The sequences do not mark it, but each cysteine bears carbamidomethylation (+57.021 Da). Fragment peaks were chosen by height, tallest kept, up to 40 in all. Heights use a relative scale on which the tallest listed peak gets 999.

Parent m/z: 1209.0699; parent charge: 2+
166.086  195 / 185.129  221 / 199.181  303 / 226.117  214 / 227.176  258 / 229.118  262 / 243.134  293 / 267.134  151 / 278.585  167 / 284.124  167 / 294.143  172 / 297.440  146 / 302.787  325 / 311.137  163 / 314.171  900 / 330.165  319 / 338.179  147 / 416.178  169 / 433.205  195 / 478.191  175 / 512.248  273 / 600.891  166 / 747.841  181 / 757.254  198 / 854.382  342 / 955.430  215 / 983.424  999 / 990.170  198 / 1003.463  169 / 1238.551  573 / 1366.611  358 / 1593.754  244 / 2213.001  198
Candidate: IITCNHDEPSAQQVTDLVETF
Conf.: 90%
Explained intensity: 49%; Residues whose order the peaks leave open: T3-D7, P9-A11, T15-E19
Fragment matches:
166.086  195 "y1" / 185.129  221 "unknown" / 199.181  303 "a2" / 226.117  214 "unknown" / 227.176  258 "b2" / 229.118  262 "unknown" / 243.134  293 "unknown" / 267.134  151 "y2" / 278.585  167 "unknown" / 284.124  167 "unknown" / 294.143  172 "unknown" / 297.440  146 "unknown" / 302.787  325 "unknown" / 311.137  163 "unknown" / 314.171  900 "unknown" / 330.165  319 "int TDL" / 338.179  147 "unknown" / 416.178  169 "unknown" / 433.205  195 "unknown" / 478.191  175 "unknown" / 512.248  273 "int PSAQQ" / 600.891  166 "unknown" / 747.841  181 "b13^2" / 757.254  198 "unknown" / 854.382  342 "b7" / 955.430  215 "a8" / 983.424  999 "b8" / 990.170  198 "unknown" / 1003.463  169 "unknown" / 1238.551  573 "b11" / 1366.611  358 "b12" / 1593.754  244 "b14" / 2213.001  198 "unknown"

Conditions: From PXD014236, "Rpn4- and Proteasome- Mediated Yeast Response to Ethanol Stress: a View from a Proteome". Sample source (organism): Saccharomyces cerevisiae. The digest was prepared with trypsin. Instrument of acquisition: Q Exactive HF.